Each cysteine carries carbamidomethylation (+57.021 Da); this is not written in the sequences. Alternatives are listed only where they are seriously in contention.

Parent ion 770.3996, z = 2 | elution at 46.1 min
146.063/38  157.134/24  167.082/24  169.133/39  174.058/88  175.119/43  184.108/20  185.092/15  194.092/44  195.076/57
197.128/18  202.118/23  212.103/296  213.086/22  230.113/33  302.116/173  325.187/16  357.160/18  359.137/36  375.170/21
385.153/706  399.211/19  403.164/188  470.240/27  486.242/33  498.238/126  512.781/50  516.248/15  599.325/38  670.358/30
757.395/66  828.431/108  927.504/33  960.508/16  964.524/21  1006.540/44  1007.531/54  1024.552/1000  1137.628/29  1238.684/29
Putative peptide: [+42.0106]-MQTLPVASALSSHR, 99%
Chemical formula: C65H110N20O21S | Theoretical neutral mass: 1538.7875 Da | Error: -1.9 ppm | Intensity explained: 91% | Cleavages seen: 12 of 13 | Order not shown by the fragments: S12-H13
Ions assigned: {"a1": 146.06, "int. PV-CO": 169.13, "b1": 174.06, "y1": 175.12, "int. PV": 197.13, "int. QT-CO": 202.12, "int. QT-H2O": 212.10, "int. QT": 230.11, "b2": 302.12, "a3": 375.17, "b3-H2O": 385.15, "y3": 399.21, "b3": 403.16, "y4": 486.24, "b4-H2O": 498.24, "y10(2+)": 512.78, "b4": 516.25, "y5": 599.33, "y6": 670.36, "y7": 757.40, "y8": 828.43, "y9": 927.50, "y10-H2O": 1006.54, "y10-NH3": 1007.53, "y10": 1024.55, "y11": 1137.63, "y12": 1238.68}

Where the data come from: Biological source: Homo sapiens. Fragmented by HCD.